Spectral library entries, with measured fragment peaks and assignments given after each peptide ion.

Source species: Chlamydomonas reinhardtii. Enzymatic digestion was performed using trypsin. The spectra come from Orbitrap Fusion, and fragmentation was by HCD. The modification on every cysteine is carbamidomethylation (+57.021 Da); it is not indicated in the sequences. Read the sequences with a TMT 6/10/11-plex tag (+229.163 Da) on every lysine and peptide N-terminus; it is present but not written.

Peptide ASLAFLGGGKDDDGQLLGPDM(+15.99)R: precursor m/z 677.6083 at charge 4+
120.081 (28) Imm-F
258.156 (19) y(2)-CH4SO
267.621 (8) y(4) 2+
296.130 (5) y(5) 2+
322.154 (16) y(2)
470.235 (9) y(4)-CH4SO
501.326 (15) b(3)
527.258 (34) y(5)-CH4SO
534.236 (16) y(4)
572.361 (74) b(4)
591.257 (59) y(5)
640.342 (23) y(6)-CH4SO
691.435 (9) a(5)
704.341 (32) y(6)
719.430 (100) b(5)
753.427 (11) y(7)-CH4SO
759.388 (5)
795.951 (9) b(12) 2+
817.423 (14) y(7)
832.516 (17) b(6)
853.463 (15) b(13) 2+
874.411 (11)
877.943 (7) y(15)-CH4SO 2+
881.973 (14) b(14) 2+
889.542 (7) b(7)
890.519 (6)
906.460 (30) y(16)-CH4SO 2+
909.945 (7) y(15) 2+
931.447 (6)
932.008 (16)
938.461 (30) y(16) 2+
945.511 (8)
946.004 (76) b(15) 2+
948.456 (9)
962.995 (6)
988.542 (6)
989.056 (5)
1002.541 (24) b(16) 2+
1059.489 (15)
1172.576 (6)
ID confidence: 99%

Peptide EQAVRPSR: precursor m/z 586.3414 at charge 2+
157.108 (7) y(1)-H2O
173.479 (20)
175.119 (18) y(1)
230.170 (16) whole tag
359.208 (12) b(1)
367.999 (9)
384.005 (15)
391.717 (7)
407.242 (14) b(5) 2+
442.855 (5)
499.273 (6)
507.794 (6)
508.290 (97)
524.774 (6)
532.790 (14)
533.287 (44)
537.330 (6)
547.322 (5)
556.327 (54)
558.313 (7) b(3)
564.831 (6)
565.331 (40)
571.338 (6)
577.338 (45) prec-H2O 2+
577.831 (100) prec-NH3 2+
657.379 (10) b(4)
726.311 (5)
771.459 (6)
796.454 (8) b(5)-NH3
813.477 (10) b(5)
858.460 (12)
910.848 (5)
954.492 (7)
996.530 (6)
997.537 (11)
998.559 (5)
1013.510 (5)
1014.549 (18)
1015.572 (16)
1017.537 (7)
ID confidence: 95%

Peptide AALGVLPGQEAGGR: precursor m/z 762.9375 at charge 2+
173.474 (33)
175.119 (36) y(1)
230.171 (83) whole tag
248.181 (13)
273.212 (16) a(1)
301.208 (40) b(1)
360.200 (21) y(4)
372.245 (48) b(2)
376.280 (26)
412.184 (13) internal PGQE
485.328 (34) b(3)
542.353 (35) b(4)
590.335 (27)
608.332 (17)
613.423 (17) a(5)
641.420 (74) b(5)
642.415 (12)
700.454 (17)
723.383 (17)
729.717 (29)
730.049 (19)
753.930 (19) prec-H2O 2+
754.515 (87)
755.504 (19)
771.376 (96) y(8)
884.459 (45) y(9)
919.500 (16)
920.514 (26)
921.505 (14)
983.525 (12) y(10)
1040.548 (84) y(11)
1065.511 (16)
1135.588 (18)
1136.586 (37)
1153.635 (48) y(12)
1224.672 (59) y(13)
1295.718 (27)
1367.742 (72)
1369.750 (53)
1370.751 (100)
ID confidence: 99%

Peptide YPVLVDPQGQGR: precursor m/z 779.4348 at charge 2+
169.133 (2) internal PV-CO
173.150 (2)
173.480 (2)
175.119 (3) y(1)
197.129 (3) internal PV
230.170 (28) whole tag
310.213 (2) internal PVL
365.239 (14) a(1)
376.276 (2)
392.230 (2)
393.234 (29) b(1)
490.289 (2) b(2)
524.308 (3) internal PVLVD
561.361 (2) a(3)
589.358 (5) b(3)
608.279 (2)
619.402 (1)
624.325 (3)
625.308 (5) y(6)-NH3
642.333 (100) y(6)
674.442 (2) a(4)
680.056 (2)
680.384 (2)
702.439 (7) b(4)
757.365 (2) y(7)
770.890 (2)
801.510 (4) b(5)
856.434 (3) y(8)
915.531 (2)
916.535 (42) b(6)
920.490 (1)
969.508 (4) y(9)
1042.465 (2)
1068.568 (2)
1148.604 (1) y(11)-NH3
1165.635 (35) y(11)
1328.691 (3)
1400.732 (7)
1402.745 (6)
1403.741 (7)
ID confidence: 99%

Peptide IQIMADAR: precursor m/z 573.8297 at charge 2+
175.120 (25) y(1)
230.171 (60) whole tag
233.128 (8)
246.156 (100) y(2)
248.181 (36)
272.172 (63)
301.244 (7)
315.260 (24) a(1)
329.238 (12)
343.254 (40) b(1)
376.152 (11)
376.275 (32)
471.313 (15) b(2)
475.346 (20)
516.334 (10)
546.385 (13)
556.330 (37)
564.839 (35)
584.398 (16) b(3)
627.409 (10)
654.396 (9)
655.400 (48)
670.372 (9)
675.426 (9)
715.440 (13) b(4)
723.427 (22)
723.928 (29)
786.454 (11)
790.453 (14)
803.447 (46)
805.421 (8)
884.507 (7)
901.503 (91) b(6)
917.511 (8)
953.518 (8)
989.533 (22)
990.561 (20)
991.571 (31)
992.550 (34)
1117.607 (14)
ID confidence: 98%